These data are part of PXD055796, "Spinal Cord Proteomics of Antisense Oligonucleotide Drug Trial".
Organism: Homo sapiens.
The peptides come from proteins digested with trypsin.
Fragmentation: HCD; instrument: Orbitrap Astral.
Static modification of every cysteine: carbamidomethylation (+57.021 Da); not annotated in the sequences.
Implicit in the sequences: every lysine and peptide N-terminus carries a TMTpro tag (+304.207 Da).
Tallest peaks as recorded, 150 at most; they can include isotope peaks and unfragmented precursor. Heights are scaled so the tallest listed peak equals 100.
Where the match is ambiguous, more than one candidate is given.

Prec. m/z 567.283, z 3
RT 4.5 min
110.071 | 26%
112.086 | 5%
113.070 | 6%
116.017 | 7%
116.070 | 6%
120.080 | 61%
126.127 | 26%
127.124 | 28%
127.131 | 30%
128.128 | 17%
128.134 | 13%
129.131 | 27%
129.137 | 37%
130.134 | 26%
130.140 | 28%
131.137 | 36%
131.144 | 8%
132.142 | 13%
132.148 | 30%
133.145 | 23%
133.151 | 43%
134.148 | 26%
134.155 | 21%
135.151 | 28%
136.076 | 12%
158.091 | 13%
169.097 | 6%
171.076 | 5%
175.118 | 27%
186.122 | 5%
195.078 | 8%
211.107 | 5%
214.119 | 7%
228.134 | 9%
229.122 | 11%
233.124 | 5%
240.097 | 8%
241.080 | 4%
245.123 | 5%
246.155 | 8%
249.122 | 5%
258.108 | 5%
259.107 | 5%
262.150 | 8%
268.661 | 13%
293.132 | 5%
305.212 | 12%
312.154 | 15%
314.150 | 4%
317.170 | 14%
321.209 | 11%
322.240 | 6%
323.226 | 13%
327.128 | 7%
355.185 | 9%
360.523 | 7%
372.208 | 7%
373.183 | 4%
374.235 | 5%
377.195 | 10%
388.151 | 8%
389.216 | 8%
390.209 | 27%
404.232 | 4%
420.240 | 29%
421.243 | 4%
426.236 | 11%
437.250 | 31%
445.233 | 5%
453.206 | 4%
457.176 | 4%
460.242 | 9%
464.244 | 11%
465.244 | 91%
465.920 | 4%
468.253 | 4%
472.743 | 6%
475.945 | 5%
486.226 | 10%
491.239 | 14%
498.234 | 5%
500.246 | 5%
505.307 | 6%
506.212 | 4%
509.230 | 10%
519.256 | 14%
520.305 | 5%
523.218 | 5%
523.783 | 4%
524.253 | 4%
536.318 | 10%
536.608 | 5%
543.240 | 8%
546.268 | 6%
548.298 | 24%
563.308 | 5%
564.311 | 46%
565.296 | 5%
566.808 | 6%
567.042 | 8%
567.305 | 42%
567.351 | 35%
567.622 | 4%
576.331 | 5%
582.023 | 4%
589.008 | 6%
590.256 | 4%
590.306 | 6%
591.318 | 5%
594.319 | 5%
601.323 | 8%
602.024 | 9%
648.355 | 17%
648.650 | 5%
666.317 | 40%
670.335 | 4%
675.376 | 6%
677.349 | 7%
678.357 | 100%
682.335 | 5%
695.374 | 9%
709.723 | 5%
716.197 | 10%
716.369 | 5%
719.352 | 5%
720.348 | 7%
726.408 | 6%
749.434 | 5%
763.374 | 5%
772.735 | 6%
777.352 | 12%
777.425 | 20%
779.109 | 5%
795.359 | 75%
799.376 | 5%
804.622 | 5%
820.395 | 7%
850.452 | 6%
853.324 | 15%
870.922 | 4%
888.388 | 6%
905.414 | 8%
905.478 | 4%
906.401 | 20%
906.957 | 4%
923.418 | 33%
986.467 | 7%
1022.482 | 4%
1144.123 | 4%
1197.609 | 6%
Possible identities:
1. CVNVQEFEQSR - near certain, 99%
Formula: C65[13C]7H115N19[15N]2O24S
Explained intensity: 58%
Protein: Stonin-1 (STON1, Q9Y6Q2)
Position in protein: 490-500
Species: Homo sapiens
Neutral mass: 1698.827 Da
Residues whose order the peaks leave open: none
Explained peaks:
112.086  imm. R-NH3
120.080  imm. F
126.127  tag reporter
127.124  tag reporter
127.131  tag reporter
128.128  tag reporter
128.134  tag reporter
129.131  tag reporter
129.137  tag reporter
130.134  tag reporter
130.140  tag reporter
131.137  tag reporter
131.144  tag reporter
132.142  tag reporter
132.148  tag reporter
133.145  tag reporter
133.151  tag reporter
134.148  tag reporter
134.155  tag reporter
135.151  tag reporter
158.091  y(1)-NH3
175.118  y(1)
186.122  internal-VN-CO
214.119  internal-VN
228.134  internal-VQ
240.097  internal-QE-H2O
245.123  y(2)-NH3
258.108  internal-QE
262.150  y(2)
305.212  intact tag
373.183  y(3)-NH3
390.209  y(3)
437.250  a(1)
453.206  y(7)-H2O²⁺
465.244  b(1)
519.256  y(4)
536.318  a(2)
564.311  b(2)
666.317  y(5)
678.357  b(3)
777.352  y(6)-H2O
777.425  b(4)
795.359  y(6)
905.414  y(7)-H2O
905.478  b(5)
923.418  y(7)
1022.482  y(8)